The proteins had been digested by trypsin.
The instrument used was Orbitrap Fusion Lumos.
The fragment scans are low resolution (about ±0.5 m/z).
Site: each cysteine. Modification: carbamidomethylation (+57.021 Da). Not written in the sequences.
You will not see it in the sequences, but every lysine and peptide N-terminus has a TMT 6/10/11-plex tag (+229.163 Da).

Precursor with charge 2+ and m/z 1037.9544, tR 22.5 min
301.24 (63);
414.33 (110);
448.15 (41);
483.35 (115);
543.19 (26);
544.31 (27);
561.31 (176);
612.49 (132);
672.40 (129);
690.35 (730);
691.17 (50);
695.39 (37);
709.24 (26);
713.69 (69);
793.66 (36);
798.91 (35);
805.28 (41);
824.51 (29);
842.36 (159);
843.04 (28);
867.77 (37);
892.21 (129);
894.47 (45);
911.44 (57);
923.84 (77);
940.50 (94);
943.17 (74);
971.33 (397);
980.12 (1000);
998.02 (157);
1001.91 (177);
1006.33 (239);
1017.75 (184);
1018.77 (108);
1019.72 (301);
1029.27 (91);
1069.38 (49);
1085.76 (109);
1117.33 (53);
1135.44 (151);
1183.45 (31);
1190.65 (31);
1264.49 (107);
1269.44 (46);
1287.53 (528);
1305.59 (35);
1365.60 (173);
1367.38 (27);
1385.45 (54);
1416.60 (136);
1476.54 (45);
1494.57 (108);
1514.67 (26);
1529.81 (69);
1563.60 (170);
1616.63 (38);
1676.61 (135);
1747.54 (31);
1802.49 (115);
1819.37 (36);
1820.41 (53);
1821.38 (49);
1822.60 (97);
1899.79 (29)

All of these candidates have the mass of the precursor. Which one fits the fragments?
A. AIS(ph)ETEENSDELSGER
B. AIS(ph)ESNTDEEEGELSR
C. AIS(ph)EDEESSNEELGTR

Candidate A.

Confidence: 0.99
Annotation: 448.15: y4; 561.31: y5; 690.35: y6; 805.28: y7; 892.21: y8; 1006.33: y9; 1135.44: y10; 1264.49: y11; 1365.60: y12; 1494.57: y13; 301.24: b1; 414.33: b2; 940.50: b6; 1069.38: b7; 1183.45: b8; 1385.45: b10; 1514.67: b11; 543.19: y5-H2O; 544.31: y5-NH3; 672.40: y6-H2O; 1117.33: y10-H2O; 1476.54: y13-H2O; 1563.60: y14-H3PO4; 1676.61: y15-H3PO4; 483.35: b3-H3PO4; 842.36: b6-H3PO4; 971.33: b7-H3PO4; 1287.53: b10-H3PO4; 1416.60: b11-H3PO4; 1529.81: b12-H3PO4; 1616.63: b13-H3PO4; 1029.27: precursor-H2O^2+; 691.17: y6 M+1